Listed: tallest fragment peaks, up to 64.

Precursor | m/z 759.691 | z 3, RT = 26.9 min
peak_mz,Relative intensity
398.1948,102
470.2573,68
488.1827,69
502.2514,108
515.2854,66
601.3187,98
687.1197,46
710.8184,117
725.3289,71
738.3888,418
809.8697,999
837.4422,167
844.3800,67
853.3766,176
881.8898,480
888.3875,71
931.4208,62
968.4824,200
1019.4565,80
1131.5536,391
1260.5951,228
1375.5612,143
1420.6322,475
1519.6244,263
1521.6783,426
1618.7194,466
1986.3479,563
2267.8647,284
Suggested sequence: TVTNVGSPTC(cam)EYMVHVEEPK
Confidence: very high
Formula: C97H153N25O34S2
Share of listed intensity explained: 75%
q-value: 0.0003
Residues whose order the peaks leave open: T1-N4, E17-K20
What each peak is:
- 809.87: y13^2
- 881.89: y15^2
- 1420.63: y11
- 1618.72: y13
- 1521.68: y12
- 738.39: y6
- 1131.55: y9
- 1260.60: y10
- 968.48: y8
- 853.38: y14^2
- 837.44: y7
- 710.82: y11^2
- 502.25: y4
- 601.32: y5
- 488.18: internal-PTC(cam)E
- 844.38: y14-H2O^2
- 515.29: b5
- 931.42: y16^2

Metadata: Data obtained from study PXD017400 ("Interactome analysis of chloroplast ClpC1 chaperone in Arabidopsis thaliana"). Sample: Arabidopsis thaliana. Sample details: material: rosette leaf, StrepTactin affinity eluate. The peptides come from proteins digested with trypsin. The instrument in this experiment was Q Exactive.